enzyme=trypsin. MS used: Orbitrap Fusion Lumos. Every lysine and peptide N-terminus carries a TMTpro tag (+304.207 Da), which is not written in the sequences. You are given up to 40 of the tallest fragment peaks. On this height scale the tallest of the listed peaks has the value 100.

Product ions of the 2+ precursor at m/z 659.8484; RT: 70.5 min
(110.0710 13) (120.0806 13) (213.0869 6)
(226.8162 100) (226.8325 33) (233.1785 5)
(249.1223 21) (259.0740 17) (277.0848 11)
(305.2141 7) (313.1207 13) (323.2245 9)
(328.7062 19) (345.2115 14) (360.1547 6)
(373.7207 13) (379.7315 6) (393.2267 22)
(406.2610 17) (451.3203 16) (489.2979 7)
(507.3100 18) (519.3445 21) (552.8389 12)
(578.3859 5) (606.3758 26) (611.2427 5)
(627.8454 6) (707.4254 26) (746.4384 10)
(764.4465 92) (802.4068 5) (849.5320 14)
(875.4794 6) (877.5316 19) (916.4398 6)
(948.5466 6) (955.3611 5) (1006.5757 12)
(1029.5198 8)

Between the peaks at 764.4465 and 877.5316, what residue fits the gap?
Observed difference: 113.0851. Matching residue: leucine or isoleucine (L/I). Residue mass: 113.0841.

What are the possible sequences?
TTVTGIEM(ox)F
Confidence in the match: firm

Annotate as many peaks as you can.
120.0806: immonium F, 249.1223: y_2-CH4SO, 305.2141: whole tag, 313.1207: y_2, 406.2610: b_1, 489.2979: b_2-H2O, 507.3100: b_2, 578.3859: a_3, 606.3758: b_3, 627.8454: precursor-CH4SO^2+, 707.4254: b_4, 746.4384: b_5-H2O, 764.4465: b_5, 849.5320: a_6, 877.5316: b_6, 1006.5757: b_7

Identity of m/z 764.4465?
The peak at m/z 764.4465 is the ion b_5, which here means the first 5 residues (TTVTG), charge 1+.